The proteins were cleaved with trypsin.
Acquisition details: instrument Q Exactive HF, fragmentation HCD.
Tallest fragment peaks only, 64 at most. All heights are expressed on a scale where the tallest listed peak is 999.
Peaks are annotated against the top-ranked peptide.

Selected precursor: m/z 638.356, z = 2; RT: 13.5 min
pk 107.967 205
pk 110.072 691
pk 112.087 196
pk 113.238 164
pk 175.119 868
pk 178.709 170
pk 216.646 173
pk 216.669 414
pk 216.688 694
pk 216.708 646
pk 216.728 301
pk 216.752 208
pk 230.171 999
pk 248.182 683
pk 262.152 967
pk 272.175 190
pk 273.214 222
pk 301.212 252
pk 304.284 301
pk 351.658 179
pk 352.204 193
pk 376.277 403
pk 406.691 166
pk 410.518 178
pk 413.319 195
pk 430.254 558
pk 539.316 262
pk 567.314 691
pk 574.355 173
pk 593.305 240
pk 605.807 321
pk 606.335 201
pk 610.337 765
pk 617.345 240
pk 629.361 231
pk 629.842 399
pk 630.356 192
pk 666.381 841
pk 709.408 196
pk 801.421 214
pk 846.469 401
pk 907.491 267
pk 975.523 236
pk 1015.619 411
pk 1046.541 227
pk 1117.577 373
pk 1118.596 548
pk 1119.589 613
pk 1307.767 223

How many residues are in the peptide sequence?
It contains 10 residues.

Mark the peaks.
y1 +R: 175.119
y2 +P: 272.175
y6: 610.337
y7 +V: 709.408
y8 +H: 846.469
y9 +E: 975.523
b1 +(tmt)-A: 301.212
b2 +E: 430.254
b3 +H: 567.314
b4 +V: 666.381
b7 +PSG: 907.491
y3-NH3: 352.204
y6-NH3: 593.305
a1: 273.214
a3: 539.316
p-H2O^2+: 629.361
p-NH3^2+: 629.842
Imm-H: 110.072
Imm-R-NH3: 112.087
whole tag: 230.171

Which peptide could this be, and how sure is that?
(tmt)-AEHVPSGPPR
Match probability: 99%
Lower-ranked matches: -

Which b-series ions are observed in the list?
b1, b2, b3, b4 and b7.

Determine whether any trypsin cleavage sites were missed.
None were missed.

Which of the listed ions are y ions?
y1, y2, y6, y7, y8 and y9.

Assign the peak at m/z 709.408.
The peak at m/z 709.408 is the ion y7, which here means the last 7 residues (VPSGPPR), charge 1+.